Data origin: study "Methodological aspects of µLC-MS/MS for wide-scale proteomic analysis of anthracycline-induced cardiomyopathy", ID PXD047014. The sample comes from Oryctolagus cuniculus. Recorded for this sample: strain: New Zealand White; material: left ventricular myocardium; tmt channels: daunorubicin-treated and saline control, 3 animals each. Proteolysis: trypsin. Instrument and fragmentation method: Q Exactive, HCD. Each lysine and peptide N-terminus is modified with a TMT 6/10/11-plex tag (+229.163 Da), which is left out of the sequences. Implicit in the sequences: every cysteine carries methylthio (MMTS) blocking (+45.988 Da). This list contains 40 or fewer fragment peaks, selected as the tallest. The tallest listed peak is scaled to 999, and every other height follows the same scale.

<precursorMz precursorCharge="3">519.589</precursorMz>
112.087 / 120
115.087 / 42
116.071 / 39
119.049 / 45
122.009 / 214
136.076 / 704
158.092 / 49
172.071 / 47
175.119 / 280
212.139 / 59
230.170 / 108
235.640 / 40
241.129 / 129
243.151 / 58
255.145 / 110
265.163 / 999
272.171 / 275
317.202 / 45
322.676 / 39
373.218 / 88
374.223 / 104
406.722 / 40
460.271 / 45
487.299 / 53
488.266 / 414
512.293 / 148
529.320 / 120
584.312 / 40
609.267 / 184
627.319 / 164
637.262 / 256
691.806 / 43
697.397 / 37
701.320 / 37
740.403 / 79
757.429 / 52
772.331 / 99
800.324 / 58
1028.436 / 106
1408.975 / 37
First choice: SGNCYLDTRPR
Confidence in the match: very strong, 99%
Next best: none
Elemental formula: C61[13C]4H106N19[15N]O20S2
Share of listed intensity explained: 82%
Backbone bonds with an ion: 9 of 10
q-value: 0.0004
Species: Oryctolagus cuniculus
Measured neutral mass: 1555.745 Da
Residues the ladder does not order: T8-R9
Peak identities:
112.087 / 120 <Imm-R-17>
115.087 / 42 <?>
116.071 / 39 <?>
119.049 / 45 <?>
122.009 / 214 <?>
136.076 / 704 <Imm-Y>
158.092 / 49 <y1-17>
172.071 / 47 <internal GN>
175.119 / 280 <y1>
212.139 / 59 <?>
230.170 / 108 <intact tag>
235.640 / 40 <?>
241.129 / 129 <?>
243.151 / 58 <?>
255.145 / 110 <y2-17>
265.163 / 999 <y4^2>
272.171 / 275 <y2>
317.202 / 45 <b1>
322.676 / 39 <y5^2>
373.218 / 88 <?>
374.223 / 104 <b2>
406.722 / 40 <?>
460.271 / 45 <a3>
487.299 / 53 <?>
488.266 / 414 <b3>
512.293 / 148 <y4-17>
529.320 / 120 <y4>
584.312 / 40 <?>
609.267 / 184 <a4>
627.319 / 164 <y5-17>
637.262 / 256 <b4>
691.806 / 43 <?>
697.397 / 37 <?>
701.320 / 37 <?>
740.403 / 79 <y6-17>
757.429 / 52 <y6>
772.331 / 99 <a5>
800.324 / 58 <b5>
1028.436 / 106 <b7>
1408.975 / 37 <?>